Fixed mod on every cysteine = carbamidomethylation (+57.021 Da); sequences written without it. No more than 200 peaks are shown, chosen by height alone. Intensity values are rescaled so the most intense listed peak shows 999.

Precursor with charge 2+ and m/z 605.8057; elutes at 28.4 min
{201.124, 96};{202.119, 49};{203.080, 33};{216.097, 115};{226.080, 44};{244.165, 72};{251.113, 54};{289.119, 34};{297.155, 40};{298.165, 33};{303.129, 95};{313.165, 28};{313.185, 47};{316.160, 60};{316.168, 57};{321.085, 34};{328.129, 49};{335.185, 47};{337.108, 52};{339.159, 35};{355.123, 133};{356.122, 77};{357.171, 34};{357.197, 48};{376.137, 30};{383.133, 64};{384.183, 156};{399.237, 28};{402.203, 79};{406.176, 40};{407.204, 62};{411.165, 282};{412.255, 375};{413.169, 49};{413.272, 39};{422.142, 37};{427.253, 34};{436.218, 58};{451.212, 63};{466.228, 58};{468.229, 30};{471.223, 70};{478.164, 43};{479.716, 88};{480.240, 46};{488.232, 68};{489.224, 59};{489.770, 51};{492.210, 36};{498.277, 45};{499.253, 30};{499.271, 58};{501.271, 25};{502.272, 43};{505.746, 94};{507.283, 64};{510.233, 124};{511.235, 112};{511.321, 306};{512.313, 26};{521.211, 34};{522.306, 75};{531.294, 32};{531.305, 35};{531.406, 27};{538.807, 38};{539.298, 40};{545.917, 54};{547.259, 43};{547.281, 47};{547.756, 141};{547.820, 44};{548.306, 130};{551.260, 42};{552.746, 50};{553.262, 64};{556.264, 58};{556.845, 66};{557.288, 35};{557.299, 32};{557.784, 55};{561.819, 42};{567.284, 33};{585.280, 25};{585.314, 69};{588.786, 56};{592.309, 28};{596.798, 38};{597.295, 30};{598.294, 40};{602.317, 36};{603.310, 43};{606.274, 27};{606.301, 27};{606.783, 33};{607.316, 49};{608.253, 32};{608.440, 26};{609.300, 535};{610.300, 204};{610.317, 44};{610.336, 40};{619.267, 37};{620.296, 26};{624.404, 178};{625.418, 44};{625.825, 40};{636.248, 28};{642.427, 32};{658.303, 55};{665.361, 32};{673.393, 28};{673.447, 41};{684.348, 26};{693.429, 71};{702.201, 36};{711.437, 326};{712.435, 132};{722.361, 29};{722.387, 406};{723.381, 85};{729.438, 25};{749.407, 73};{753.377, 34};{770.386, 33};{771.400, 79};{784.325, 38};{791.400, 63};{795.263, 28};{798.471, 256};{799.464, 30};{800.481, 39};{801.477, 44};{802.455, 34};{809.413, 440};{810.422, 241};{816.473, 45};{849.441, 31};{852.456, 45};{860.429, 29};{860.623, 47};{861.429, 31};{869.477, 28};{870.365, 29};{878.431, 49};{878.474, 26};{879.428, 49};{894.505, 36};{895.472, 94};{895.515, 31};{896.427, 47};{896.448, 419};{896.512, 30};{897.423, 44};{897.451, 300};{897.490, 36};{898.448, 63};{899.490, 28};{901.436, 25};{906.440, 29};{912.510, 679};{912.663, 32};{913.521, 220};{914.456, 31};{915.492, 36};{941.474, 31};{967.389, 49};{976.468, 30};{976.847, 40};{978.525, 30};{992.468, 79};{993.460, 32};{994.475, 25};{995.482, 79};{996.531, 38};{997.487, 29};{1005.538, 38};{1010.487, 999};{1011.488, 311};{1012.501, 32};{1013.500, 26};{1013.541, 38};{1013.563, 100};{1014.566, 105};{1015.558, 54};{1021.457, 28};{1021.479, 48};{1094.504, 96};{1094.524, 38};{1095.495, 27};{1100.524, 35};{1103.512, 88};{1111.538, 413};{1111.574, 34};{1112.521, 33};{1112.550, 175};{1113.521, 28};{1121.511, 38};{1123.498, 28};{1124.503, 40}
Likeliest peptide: VTNSSIVVS[Phospho]PK, confident, 99%
Modified residues: phosphorylation on S9; Chemical formula: C49H88N13O20P; Precursor error: -3.1 ppm; Matched intensity: 59%; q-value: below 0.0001; Taxon: Homo sapiens; Observed mass: 1209.597 Da; Stretches of unproven order: P10-K11
Explained peaks: b2 = 201.124; internal-TN = 216.097; y2 = 244.165; b3-H2O = 297.155; internal-TNS = 303.129; y3-H3PO4 = 313.185; b4-H2O = 384.183; b4 = 402.203; y3 = 411.165; y4-H3PO4 = 412.255; b5-H2O = 471.223; b5 = 489.224; y9(2+) = 505.746; y10-H3PO4(2+) = 507.283; y4 = 510.233; y5-H3PO4 = 511.321; y10-H2O(2+) = 547.259; y10-NH3(2+) = 547.756; y10(2+) = 556.264; b6-NH3 = 585.280; p-H2O(2+) = 596.798; p-H2O(2+) 13C = 597.295; b6 = 602.317; y5 = 609.300; y5 13C = 610.300; y6-H3PO4 = 624.404; b7-NH3 = 684.348; y7-H3PO4 = 711.437; y7-H3PO4 13C = 712.435; y6 = 722.387; y7-H2O = 791.400; y8-H3PO4 = 798.471; y7 = 809.413; y7 13C = 810.422; b9-H3PO4 = 869.477; y8-H2O = 878.431; y8-NH3 = 879.428; y8 = 896.448; y8 13C = 897.451; y8 13C2 = 898.448; y9-H3PO4 = 912.510; y9-H3PO4 13C = 913.521; y9-H2O = 992.468; y9 = 1010.487; y9 13C = 1011.488; y10-H3PO4 = 1013.563; y10-H3PO4 13C = 1014.566; y10-NH3 = 1094.504; y10 = 1111.538; y10 13C = 1112.550

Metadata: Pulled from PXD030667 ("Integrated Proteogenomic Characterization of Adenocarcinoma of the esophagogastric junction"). Sample origin: Homo sapiens. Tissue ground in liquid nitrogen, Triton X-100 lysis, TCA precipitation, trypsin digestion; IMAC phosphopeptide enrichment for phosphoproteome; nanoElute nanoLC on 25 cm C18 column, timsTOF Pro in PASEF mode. The enzyme used for digestion was trypsin.